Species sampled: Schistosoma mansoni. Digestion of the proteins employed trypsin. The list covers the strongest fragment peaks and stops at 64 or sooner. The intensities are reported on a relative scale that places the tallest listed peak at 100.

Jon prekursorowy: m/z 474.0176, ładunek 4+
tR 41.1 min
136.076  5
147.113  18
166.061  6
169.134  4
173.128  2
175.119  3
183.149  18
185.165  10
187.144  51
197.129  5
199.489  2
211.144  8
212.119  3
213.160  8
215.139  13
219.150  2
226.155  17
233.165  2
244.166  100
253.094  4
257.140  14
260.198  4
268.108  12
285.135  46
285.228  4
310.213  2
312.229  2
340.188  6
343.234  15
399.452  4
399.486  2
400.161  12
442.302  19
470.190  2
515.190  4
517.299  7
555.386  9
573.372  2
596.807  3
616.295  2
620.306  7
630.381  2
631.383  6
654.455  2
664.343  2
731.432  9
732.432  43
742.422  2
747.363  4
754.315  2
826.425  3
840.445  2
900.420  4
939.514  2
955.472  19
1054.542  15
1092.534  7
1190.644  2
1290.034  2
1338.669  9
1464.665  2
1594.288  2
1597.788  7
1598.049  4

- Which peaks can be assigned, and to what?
  y1 147.113, y2 244.166, y3 343.234, y4 442.302, y5 555.386, y6 654.455, b2 285.135, b3 400.161, b4 515.190, b7 900.420, b10²⁺ 620.306, b11 1338.669, y2-H2O 226.155, b6-H2O 754.315, a2 257.140, internal VP-CO 169.134, internal PI-CO 183.149, internal VI-CO 185.165, internal VP 197.129, internal PI 211.144, internal VI 213.160, internal HD 253.094, internal VIV 312.229, internal PIE 340.188

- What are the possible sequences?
  1. FHDDKEKPIEVIVVPK (confidence 0.99)

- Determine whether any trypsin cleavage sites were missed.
  Yes: after K5 (1 in all).

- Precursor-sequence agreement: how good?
  Error +0.3 ppm vs. calculated m/z 474.0175.

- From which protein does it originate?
  Putative vacuolar protein sorting 26, vps26 (A0A3Q0KV65), residues 486 to 501.